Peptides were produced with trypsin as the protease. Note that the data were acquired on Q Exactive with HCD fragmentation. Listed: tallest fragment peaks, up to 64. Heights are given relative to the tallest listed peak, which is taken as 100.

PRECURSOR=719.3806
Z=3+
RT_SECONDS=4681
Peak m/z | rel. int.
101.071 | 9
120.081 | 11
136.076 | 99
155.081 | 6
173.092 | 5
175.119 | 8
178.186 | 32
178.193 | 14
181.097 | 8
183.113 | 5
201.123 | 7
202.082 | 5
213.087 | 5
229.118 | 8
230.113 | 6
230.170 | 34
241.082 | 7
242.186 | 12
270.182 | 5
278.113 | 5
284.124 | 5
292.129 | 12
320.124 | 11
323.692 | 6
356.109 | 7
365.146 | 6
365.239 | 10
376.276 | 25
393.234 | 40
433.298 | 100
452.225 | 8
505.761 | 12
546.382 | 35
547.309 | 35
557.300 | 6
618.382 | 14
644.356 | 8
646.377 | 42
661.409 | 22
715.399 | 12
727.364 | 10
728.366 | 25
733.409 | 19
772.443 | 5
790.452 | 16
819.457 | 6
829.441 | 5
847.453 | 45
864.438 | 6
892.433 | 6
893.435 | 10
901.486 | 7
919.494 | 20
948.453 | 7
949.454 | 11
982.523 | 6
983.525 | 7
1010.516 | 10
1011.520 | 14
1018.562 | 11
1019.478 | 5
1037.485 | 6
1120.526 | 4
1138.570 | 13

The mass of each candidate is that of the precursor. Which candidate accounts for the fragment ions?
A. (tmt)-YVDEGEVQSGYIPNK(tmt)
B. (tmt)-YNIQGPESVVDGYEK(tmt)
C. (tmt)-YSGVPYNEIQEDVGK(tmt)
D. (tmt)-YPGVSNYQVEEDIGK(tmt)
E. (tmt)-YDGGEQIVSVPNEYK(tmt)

Choose D, (tmt)-YPGVSNYQVEEDIGK(tmt). Looking at matched b and y ions, we get 2 for A, 2 for B, 5 for C, 14 for D and 2 for E.

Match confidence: high
Fragment assignments:
101.071,Q immonium
136.076,Y immonium
155.081,int PG
201.123,int VE-CO
202.082,int SN
229.118,int VE
230.170,intact tag
278.113,int NY
292.129,int YQ
365.146,int SNY
365.239,a1
376.276,y1
393.234,b1
433.298,y2
546.382,y3
547.309,b3
618.382,a4
646.377,b4
661.409,y4
715.399,b5-H2O
733.409,b5
772.443,y5-H2O
790.452,y5
819.457,a6
829.441,b6-H2O
847.453,b6
901.486,y6-H2O
919.494,y6
982.523,a7
983.525,a7+i
1010.516,b7
1018.562,y7
1138.570,b8